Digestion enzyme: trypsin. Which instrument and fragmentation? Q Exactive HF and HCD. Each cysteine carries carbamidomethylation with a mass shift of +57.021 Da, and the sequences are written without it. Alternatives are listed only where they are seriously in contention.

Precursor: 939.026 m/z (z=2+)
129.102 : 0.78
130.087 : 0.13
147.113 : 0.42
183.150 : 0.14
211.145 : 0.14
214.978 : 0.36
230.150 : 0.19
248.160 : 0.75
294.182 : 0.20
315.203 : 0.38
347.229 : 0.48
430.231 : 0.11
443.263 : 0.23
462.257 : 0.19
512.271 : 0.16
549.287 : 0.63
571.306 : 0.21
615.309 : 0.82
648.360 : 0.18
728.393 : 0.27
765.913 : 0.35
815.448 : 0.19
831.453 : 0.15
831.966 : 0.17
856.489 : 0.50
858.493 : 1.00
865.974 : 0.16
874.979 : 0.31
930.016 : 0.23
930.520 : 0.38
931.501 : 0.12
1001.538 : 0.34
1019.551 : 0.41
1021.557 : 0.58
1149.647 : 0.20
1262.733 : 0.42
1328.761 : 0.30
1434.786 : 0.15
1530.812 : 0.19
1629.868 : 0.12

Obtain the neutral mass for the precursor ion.
1876.037 Da, found by subtracting 1.00728 from the m/z and multiplying the difference by 2.

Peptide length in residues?
It has 18 residues.

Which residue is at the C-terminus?
K, lysine.

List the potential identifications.
KSGGLGDLKYPLVSDVTK - 0.99

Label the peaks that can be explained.
y1 (147.113), y2 (248.160), y3 (347.229), y4 (462.257), y5 (549.287), y6 (648.360), y8 (858.493), y9 (1021.557), y10 (1149.647), y11 (1262.733), y13 (1434.786), y16++ (831.453), y17++ (874.979), b5 (443.263), b7 (615.309), b8 (728.393), b9 (856.489), b10 (1019.551), b13 (1328.761), b15 (1530.812), b15++ (765.913), b16 (1629.868), b16++ (815.448), b17++ (865.974), y1-H2O (129.102), y1-NH3 (130.087), y2-H2O (230.150), b10-H2O (1001.538), prec-H2O++ (930.016), prec-NH3++ (930.520), internal-PL-CO (183.150), internal-PL (211.145), internal-PLVSD (512.271)

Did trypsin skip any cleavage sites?
2, located after K1 and K9.

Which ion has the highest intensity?
The m/z 858.493 peak is y8, meaning the last 8 residues (PLVSDVTK), charge 1+.

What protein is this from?
2-Cys peroxiredoxin BAS1, chloroplastic (LOC100842398, I1IXL1), residues 154 to 171.

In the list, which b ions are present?
b5, b7, b8, b9, b10, b13, b15, b16 and b17.